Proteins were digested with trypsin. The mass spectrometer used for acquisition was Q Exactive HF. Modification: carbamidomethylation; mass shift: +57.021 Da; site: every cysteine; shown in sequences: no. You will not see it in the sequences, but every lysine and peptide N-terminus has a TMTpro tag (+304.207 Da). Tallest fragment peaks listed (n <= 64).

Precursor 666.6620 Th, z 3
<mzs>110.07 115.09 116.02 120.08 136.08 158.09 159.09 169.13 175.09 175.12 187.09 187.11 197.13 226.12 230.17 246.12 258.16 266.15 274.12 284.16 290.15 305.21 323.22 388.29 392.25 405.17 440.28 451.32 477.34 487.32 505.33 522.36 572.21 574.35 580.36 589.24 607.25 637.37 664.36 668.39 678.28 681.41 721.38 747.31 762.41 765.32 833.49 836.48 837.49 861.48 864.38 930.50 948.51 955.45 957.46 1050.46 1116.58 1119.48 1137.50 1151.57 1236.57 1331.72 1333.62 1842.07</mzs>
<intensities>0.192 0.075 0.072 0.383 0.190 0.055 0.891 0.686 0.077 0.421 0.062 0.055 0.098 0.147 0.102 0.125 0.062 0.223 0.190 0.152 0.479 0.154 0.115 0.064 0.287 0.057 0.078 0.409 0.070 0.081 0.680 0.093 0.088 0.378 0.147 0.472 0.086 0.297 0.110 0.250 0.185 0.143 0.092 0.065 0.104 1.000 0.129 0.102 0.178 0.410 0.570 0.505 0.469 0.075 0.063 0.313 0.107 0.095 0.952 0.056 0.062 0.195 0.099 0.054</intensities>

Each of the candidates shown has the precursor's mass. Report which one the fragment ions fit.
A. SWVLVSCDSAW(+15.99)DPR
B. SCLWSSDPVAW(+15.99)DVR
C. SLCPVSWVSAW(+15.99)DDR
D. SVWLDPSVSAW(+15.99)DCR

C (SLCPVSWVSAW(+15.99)DDR).

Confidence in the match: 90%
Peak assignments: 158.09 y1-NH3; 159.09 Imm-W; 169.13 internal-PV-CO; 175.12 y1; 187.11 internal-VS; 197.13 internal-PV; 246.12 internal-SW-CO; 266.15 internal-PVS-H2O; 274.12 internal-SW; 284.16 internal-PVS; 290.15 y2; 305.21 whole tag; 392.25 b1; 405.17 y3; 477.34 a2; 487.32 b2-H2O; 505.33 b2; 589.24 y4-H2O; 607.25 y4; 637.37 a3; 678.28 y5; 747.31 y6-H2O; 762.41 b4; 765.32 y6; 833.49 a5; 861.48 b5; 864.38 y7; 930.50 b6-H2O; 948.51 b6; 1050.46 y8; 1116.58 b7-H2O; 1119.48 y9-H2O; 1137.50 y9; 1236.57 y10; 1333.62 y11